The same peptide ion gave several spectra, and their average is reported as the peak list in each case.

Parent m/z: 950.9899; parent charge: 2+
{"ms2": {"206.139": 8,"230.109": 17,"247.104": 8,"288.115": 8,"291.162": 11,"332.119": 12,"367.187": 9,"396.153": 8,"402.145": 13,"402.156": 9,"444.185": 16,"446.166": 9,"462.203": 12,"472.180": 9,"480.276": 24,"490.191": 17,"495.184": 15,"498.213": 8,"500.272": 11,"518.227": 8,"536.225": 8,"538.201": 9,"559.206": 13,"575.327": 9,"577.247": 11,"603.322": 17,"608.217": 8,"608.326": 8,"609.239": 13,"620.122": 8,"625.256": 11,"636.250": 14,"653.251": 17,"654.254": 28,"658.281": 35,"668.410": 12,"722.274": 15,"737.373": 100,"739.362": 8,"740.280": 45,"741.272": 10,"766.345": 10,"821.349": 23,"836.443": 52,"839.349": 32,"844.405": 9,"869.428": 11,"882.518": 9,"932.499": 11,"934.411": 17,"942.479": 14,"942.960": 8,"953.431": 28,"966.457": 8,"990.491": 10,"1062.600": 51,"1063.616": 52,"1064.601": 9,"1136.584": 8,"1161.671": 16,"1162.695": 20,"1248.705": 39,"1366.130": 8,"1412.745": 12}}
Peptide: GTAMEYSVILVEQLYGK (high)
PTMs: none | Intensity explained: 58% | Residues whose order the peaks leave open: G1-A3, M4-E5, Y15-K17
Labelled peaks: [(230.11, "b3"), (332.12, "internal-AME"), (367.19, "y3"), (462.20, "a5"), (472.18, "b5-H2O"), (480.28, "y4"), (490.19, "b5"), (495.18, "internal-AMEY"), (608.33, "y5"), (625.26, "a6"), (653.25, "b6"), (722.27, "b7-H2O"), (737.37, "y6"), (740.28, "b7"), (741.27, "b7 13C"), (821.35, "b8-H2O"), (836.44, "y7"), (839.35, "b8"), (932.50, "y8-NH3"), (934.41, "b9-H2O"), (942.48, "prec-NH3^2"), (1062.60, "y9"), (1063.62, "y9 13C"), (1161.67, "y10"), (1248.71, "y11")]

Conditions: Sample organism: Zea mays. Fragment ions were generated by CID.